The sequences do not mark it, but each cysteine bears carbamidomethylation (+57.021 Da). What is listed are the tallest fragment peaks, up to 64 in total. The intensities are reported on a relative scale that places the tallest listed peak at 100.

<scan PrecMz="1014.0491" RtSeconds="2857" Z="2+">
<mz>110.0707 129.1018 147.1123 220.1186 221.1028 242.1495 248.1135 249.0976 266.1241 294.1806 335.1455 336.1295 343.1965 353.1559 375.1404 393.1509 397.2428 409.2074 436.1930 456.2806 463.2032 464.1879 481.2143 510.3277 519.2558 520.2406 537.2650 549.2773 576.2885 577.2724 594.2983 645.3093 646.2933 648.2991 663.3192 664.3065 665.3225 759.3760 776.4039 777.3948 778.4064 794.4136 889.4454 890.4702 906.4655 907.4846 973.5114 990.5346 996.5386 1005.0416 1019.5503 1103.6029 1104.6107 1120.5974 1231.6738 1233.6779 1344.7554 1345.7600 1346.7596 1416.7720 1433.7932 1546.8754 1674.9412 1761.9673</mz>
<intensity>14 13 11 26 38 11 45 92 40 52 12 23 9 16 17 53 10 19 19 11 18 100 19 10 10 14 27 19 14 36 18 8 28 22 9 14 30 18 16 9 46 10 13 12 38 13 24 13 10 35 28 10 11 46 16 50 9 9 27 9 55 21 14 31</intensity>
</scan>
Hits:
#1 QHSGAISLLTLQLQQDFK (prob. 0.99)
Mods: none | Molecular formula: C90H147N25O28 | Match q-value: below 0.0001 | Observed mass: 2026.084 Da
Interpreted peaks:
* 110.0707 = H immonium
* 129.1018 = y1-H2O
* 147.1123 = y1
* 242.1495 = int(LQ)
* 248.1135 = b2-H2O
* 249.0976 = b2-NH3
* 266.1241 = b2
* 294.1806 = y2
* 335.1455 = b3-H2O
* 336.1295 = b3-NH3
* 343.1965 = int(TLQ)
* 353.1559 = b3
* 393.1509 = b4-NH3
* 409.2074 = y3
* 456.2806 = int(LTLQ)
* 463.2032 = b5-H2O
* 464.1879 = b5-NH3
* 481.2143 = b5
* 519.2558 = y4-H2O
* 520.2406 = y4-NH3
* 537.2650 = y4
* 576.2885 = b6-H2O
* 577.2724 = b6-NH3
* 594.2983 = b6
* 648.2991 = y5-NH3
* 663.3192 = b7-H2O
* 664.3065 = b7-NH3
* 665.3225 = y5
* 776.4039 = b8-H2O
* 778.4064 = y6
* 794.4136 = b8
* 889.4454 = y7-NH3
* 890.4702 = b9-NH3
* 906.4655 = y7
* 990.5346 = b10-H2O
* 1005.0416 = p-H2O++
* 1019.5503 = y8
* 1104.6107 = b11-NH3
* 1120.5974 = y9
* 1231.6738 = b12-H2O
* 1233.6779 = y10
* 1344.7554 = b13-H2O
* 1345.7600 = b13-H2O 13C
* 1346.7596 = y11
* 1416.7720 = y12-NH3
* 1433.7932 = y12
* 1546.8754 = y13
* 1674.9412 = y15
* 1761.9673 = y16

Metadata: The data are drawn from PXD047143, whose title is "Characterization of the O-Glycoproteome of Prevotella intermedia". The sample under study is from Prevotella intermedia ATCC 25611 = DSM 20706. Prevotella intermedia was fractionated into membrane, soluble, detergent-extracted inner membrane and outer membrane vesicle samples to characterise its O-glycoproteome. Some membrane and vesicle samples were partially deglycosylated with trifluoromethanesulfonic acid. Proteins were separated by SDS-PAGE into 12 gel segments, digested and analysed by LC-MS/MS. Conditions of this sample: strain: ATCC 25611. Proteolytic enzyme: trypsin. Tandem mass spectra were obtained on Orbitrap Fusion Lumos.